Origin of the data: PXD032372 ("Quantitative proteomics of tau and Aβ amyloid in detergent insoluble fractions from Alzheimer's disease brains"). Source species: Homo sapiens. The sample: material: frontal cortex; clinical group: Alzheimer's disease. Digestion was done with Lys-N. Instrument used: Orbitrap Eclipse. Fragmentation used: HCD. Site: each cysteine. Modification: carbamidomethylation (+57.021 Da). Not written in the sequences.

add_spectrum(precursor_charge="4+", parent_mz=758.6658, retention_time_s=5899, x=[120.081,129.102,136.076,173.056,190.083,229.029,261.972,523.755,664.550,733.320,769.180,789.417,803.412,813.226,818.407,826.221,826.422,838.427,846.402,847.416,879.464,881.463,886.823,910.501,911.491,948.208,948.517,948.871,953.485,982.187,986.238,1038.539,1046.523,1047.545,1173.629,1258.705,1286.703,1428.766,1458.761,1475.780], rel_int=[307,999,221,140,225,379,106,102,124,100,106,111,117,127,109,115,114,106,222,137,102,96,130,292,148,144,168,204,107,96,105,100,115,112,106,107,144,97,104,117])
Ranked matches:
1) KEASMEGIVTIVGLKPETTYAVRLAALNG - fairly confident
Modifications: none
Chemical formula: C134H227N35O42S
Error: -2.7 ppm
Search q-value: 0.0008
Protein match: Neural cell adhesion molecule 1 (NCAM1, P13591)
Position in protein: 563-591
Protein's organism: Homo sapiens
Observed mass: 3030.634 Da
Ion assignments:
136.076: immonium Y
173.056: y2-NH3
190.083: y2
523.755: b10 2+
733.320: b7
818.407: a8
846.402: b8
886.823: b25 3+
910.501: b26 3+
948.208: b27 3+
1046.523: b10
1428.766: b14
1458.761: y14-NH3
1475.780: y14